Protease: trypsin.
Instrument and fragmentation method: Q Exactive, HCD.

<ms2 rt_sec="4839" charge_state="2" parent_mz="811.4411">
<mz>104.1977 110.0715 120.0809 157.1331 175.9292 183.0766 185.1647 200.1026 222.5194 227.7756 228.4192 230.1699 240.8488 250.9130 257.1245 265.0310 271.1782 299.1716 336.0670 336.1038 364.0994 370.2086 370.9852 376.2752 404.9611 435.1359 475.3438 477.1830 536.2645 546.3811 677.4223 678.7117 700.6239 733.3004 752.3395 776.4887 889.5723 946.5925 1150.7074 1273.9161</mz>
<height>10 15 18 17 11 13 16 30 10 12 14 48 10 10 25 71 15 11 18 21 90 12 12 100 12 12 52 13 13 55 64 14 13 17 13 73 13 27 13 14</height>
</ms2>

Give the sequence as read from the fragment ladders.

The precursor appears at m/z 811.4411 with charge 2+; its neutral mass is 1620.868 Da.

y series, reading in from the C-terminus, initial value water plus a proton (19.018):
y1 376.2752: +357.2574 = K(+229.16)
y2 475.3438: +99.0686 = V
y3 546.3811: +71.0373 = A
y4 677.4223: +131.0412 = M
y5 776.4887: +99.0664 = V
y6 889.5723: +113.0836 = L/I
y7 946.5925: +57.0202 = G
Interval from the last y ion to the full peptide (MH+): 675.28 = a gap, left open

The b-ion series, read from the N-terminus, with a start of 1.007 (one proton):
b2 265.0310: +264.0237 = perhaps C(+45.99) + D (order unknown)
b3 364.0994: +99.0684 = V
b4 477.1830: +113.0836 = L/I
b(n) 733.3004: +256.1174 = tentatively Q + Q

b 477.1830 plus y 946.5925 differs from the neutral mass plus two protons by 199.11 = perhaps A + Q (order unknown)

Together the steps give [264.0237 Da]VL[199.11 Da]GLVMAVK(+229.16), with each open stretch written as its mass. L stands for leucine or isoleucine, which have the same mass.

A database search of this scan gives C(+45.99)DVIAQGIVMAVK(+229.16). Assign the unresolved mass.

C(+45.99)D accounts for the 264.0237 gap (calc. 264.024).
AQ accounts for the 199.11 gap (calc. 199.096).
Total: 1620.860 Da calculated, 1620.868 Da from the precursor.

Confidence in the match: 0.99
Peak assignments: 200.1026 is int AQ, 230.1699 is whole tag, 257.1245 is int AQG, 265.0310 is b2, 299.1716 is int QGI, 336.1038 is a3, 364.0994 is b3, 370.2086 is int IAQG, 376.2752 is y1, 475.3438 is y2, 477.1830 is b4, 546.3811 is y3, 677.4223 is y4, 733.3004 is b7, 776.4887 is y5, 889.5723 is y6, 946.5925 is y7